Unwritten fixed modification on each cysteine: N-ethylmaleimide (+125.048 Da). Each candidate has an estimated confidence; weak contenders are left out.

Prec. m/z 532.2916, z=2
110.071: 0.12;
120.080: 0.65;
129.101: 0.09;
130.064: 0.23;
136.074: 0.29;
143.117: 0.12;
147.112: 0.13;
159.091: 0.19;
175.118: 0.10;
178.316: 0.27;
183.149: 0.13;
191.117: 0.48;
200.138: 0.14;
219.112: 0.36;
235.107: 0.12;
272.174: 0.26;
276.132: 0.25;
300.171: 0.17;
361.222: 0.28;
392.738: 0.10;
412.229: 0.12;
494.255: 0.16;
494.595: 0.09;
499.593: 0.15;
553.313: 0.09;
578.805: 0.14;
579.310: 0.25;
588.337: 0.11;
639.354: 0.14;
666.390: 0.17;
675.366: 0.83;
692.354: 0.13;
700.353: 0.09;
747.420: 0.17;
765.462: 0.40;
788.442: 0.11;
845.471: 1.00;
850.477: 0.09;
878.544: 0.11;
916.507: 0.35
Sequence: FAGISLEQAK
Confidence: very strong
Formula: C48H78N12O15 | Precursor error: -2.2 ppm | Bond coverage: 6 of 9 | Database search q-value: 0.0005 | Neutral mass: 1062.569 Da
Peak assignments: 120.080 -> F immonium | 129.101 -> y1-H2O | 147.112 -> y1 | 191.117 -> a2 | 200.138 -> y2-H2O | 219.112 -> b2 | 276.132 -> b3 | 588.337 -> y5 | 675.366 -> y6 | 700.353 -> b7-H2O | 788.442 -> y7 | 845.471 -> y8 | 916.507 -> y9

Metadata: Species listed for the study: Yarrowia lipolytica and Rhodotorula toruloides. Experimental condition: strain: IFO0880; material: cells; method: label-free data-dependent acquisition, Orbitrap Fusion Lumos. Proteins were cut into peptides with trypsin. These are HCD spectra.